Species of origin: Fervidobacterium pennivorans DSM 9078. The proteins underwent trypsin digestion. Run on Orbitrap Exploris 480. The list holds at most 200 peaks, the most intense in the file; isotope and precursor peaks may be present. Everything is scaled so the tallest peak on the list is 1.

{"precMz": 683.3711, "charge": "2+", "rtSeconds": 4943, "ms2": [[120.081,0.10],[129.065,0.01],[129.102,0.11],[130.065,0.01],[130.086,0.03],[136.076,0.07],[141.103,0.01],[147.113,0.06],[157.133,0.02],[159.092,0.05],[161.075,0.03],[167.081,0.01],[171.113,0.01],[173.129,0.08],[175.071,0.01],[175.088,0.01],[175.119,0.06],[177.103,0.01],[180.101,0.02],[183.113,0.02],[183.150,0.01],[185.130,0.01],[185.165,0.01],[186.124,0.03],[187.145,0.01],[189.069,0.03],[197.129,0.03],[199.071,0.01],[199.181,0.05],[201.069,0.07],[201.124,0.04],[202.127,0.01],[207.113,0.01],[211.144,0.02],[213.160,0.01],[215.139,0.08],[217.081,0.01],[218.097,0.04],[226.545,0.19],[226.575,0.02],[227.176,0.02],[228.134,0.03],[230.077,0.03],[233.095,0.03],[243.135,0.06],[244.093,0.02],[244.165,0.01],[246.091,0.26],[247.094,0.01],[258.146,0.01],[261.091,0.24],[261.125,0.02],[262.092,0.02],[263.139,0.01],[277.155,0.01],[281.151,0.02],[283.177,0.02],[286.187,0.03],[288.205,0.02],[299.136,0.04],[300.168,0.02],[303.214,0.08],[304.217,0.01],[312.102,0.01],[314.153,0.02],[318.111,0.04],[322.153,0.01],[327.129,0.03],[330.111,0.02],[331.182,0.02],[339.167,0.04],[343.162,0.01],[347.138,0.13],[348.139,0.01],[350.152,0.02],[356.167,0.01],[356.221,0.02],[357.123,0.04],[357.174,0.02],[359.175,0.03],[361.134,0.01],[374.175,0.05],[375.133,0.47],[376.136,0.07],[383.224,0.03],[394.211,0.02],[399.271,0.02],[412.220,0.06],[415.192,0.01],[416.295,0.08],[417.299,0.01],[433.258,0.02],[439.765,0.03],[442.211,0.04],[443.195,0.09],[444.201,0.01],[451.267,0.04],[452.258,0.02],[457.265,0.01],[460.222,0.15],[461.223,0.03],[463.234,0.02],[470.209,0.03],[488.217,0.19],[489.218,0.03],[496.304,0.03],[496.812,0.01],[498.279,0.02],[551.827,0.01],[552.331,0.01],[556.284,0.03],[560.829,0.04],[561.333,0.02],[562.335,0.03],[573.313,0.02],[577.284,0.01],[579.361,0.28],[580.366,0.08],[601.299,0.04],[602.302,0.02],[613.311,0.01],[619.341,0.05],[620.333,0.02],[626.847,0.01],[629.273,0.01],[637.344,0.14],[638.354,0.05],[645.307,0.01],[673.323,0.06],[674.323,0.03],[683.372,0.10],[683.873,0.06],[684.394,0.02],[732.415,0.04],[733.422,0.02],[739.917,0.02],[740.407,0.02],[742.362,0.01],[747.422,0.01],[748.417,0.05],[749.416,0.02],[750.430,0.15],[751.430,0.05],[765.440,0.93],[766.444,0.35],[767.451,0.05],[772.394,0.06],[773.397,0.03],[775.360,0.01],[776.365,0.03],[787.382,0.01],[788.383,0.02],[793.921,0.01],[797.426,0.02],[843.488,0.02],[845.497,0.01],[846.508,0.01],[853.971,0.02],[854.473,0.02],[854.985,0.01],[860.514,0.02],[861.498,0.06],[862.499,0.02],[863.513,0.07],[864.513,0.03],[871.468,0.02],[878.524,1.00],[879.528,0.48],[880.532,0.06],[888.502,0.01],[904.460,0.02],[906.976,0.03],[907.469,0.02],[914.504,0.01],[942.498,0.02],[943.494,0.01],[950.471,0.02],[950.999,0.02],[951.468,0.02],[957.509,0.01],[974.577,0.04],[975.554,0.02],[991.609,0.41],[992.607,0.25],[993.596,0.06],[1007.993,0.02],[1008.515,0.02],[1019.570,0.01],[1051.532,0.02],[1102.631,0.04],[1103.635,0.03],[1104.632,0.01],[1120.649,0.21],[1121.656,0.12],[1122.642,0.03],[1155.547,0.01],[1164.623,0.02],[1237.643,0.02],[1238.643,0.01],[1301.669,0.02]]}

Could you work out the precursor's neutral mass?
1364.728 Da, the result of (m/z minus 1.00728) times 2.

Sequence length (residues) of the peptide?
11 amino acid residues.

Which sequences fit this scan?
GGMEIIWYLRK (very strong, 99%)

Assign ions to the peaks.
mz,ion
129.102,y1-H2O+
130.086,y1-NH3+
136.076,imm. Y
147.113,y1+
159.092,imm. W
161.075,internal GM-CO
189.069,internal GM
199.181,internal II-CO
215.139,internal EI-CO
218.097,a3+
227.176,internal II
233.095,internal ME-CO
243.135,internal EI
246.091,b3+
247.094,b3+ M+1
261.091,internal ME
262.092,internal ME M+1
277.155,internal YL
286.187,y2-NH3+
300.168,internal IW
303.214,y2+
304.217,y2+ M+1
318.111,internal GME
322.153,internal WY-CO
347.138,a4+
348.139,a4+ M+1
350.152,internal WY
356.221,internal EII
357.123,b4-H2O+
374.175,internal MEI
375.133,b4+
376.136,b4+ M+1
383.224,y5++
399.271,y3-NH3+
416.295,y3+
417.299,y3+ M+1
433.258,internal YLR
439.765,y6++
460.222,a5+
461.223,a5+ M+1
463.234,internal IWY
470.209,b5-H2O+
488.217,b5+
489.218,b5+ M+1
496.304,y7++
551.827,y8-H2O++
552.331,y8-H2O++ M+1
560.829,y8++
561.333,y8++ M+1
562.335,y4-NH3+
579.361,y4+
580.366,y4+ M+1
601.299,b6+
602.302,b6+ M+1
683.372,prec++
683.873,prec++ M+1
748.417,y5-NH3+
749.416,y5-NH3+ M+1
765.440,y5+
766.444,y5+ M+1
767.451,y5+ M+2
787.382,b7+
861.498,y6-NH3+
862.499,y6-NH3+ M+1
878.524,y6+
879.528,y6+ M+1
880.532,y6+ M+2
974.577,y7-NH3+
991.609,y7+
992.607,y7+ M+1
1102.631,y8-H2O+
1103.635,y8-H2O+ M+1
1104.632,y8-H2O+ M+2
1120.649,y8+
1121.656,y8+ M+1

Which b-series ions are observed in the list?
b3, b4, b5, b6 and b7.

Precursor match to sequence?
Theoretical m/z = 683.3710, thus error = +0.1 ppm.

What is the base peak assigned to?
At m/z 878.524 the ion is y6+, which denotes the last 6 residues (IWYLRK), charge 1+.

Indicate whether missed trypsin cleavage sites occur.
1; cleavage was missed after R10.